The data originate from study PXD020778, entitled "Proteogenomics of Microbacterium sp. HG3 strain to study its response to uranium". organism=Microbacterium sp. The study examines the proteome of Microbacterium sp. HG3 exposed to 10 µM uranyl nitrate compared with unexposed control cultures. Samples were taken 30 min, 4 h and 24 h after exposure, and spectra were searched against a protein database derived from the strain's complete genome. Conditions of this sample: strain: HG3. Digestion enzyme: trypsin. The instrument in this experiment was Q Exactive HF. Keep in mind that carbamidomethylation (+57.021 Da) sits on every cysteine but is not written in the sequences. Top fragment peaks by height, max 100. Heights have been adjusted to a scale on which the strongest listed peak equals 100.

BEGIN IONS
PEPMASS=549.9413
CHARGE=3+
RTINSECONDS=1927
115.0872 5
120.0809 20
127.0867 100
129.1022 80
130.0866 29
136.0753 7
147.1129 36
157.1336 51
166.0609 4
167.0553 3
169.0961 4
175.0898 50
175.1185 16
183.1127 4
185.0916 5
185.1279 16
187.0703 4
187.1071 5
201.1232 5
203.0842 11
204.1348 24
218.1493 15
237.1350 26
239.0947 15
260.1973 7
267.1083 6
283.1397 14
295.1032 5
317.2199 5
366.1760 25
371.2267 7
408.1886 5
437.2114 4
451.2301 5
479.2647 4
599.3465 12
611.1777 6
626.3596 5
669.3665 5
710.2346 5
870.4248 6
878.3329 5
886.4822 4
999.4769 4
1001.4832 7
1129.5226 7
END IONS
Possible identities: {"AMQTGRPCFPGQIGK": "fairly high, 90%"}
Modified residues: only the fixed ones; Chemical formula: C70H114N22O20S2; Calculated monoisotopic mass: 1646.8021 Da; Cleavages seen: 5 of 14; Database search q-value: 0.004
Fragment assignments: 120.08 -> F immonium; 129.10 -> y1-H2O; 130.09 -> y1-NH3; 147.11 -> y1; 175.09 -> a2; 187.11 -> y2-NH3; 203.08 -> b2; 204.13 -> y2; 283.14 -> int. PGQ; 317.22 -> y3; 599.35 -> y6